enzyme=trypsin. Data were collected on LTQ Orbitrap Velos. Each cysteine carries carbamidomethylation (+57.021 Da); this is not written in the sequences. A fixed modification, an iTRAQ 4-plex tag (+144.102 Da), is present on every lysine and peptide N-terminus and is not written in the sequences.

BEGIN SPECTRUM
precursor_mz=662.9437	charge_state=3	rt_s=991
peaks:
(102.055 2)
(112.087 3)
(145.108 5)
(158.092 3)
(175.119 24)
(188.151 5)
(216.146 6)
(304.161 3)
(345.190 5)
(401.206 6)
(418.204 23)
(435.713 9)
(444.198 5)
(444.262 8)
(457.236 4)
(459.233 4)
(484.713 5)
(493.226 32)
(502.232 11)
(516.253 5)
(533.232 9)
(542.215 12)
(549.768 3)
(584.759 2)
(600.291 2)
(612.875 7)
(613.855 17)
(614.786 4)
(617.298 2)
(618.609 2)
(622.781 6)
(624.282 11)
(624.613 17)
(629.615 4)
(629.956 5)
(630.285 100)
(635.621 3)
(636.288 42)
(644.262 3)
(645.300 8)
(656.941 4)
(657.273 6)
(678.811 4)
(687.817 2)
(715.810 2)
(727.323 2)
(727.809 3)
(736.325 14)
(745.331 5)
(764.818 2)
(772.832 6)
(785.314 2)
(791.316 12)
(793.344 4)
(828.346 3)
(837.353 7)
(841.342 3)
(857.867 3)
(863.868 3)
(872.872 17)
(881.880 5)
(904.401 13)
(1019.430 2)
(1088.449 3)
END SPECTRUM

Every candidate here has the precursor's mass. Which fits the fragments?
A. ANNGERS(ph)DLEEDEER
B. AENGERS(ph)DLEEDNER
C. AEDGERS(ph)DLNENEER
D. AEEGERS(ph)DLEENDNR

AENGERS(ph)DLEEDNER, candidate B. Ion types: b and y; matched: 4 for A, 16 for B, 4 for C and 3 for D.

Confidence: 0.99
Annotation: y1 (175.119); y2 (304.161); y3 (418.204); y4 (533.232); y6 (791.316); y7 (904.401); y8 (1019.430); b1 (216.146); b2 (345.190); b3 (459.233); b4 (516.253); b5 (645.300); b6++ (401.206); b8++ (542.215); b11++ (727.809); b12++ (785.314); y1-NH3 (158.092); y5-H2O (644.262); y9-H3PO4 (1088.449); y10-H3PO4++ (622.781); y12-H3PO4++ (715.810); y13-H3PO4++ (772.832); y14-H3PO4++ (837.353); b7-H3PO4++ (435.713); b8-H3PO4++ (493.226); b9-H3PO4++ (549.768); b11-H3PO4++ (678.811); b12-H3PO4++ (736.325); b13-H3PO4++ (793.344); b14-H3PO4++ (857.867); a1 (188.151); a5 (617.298); prec-H3PO4+++ (630.285); prec-H2O+++ (656.941); prec-NH3+++ (657.273); imm E (102.055); imm R-NH3 (112.087); intact tag (145.108)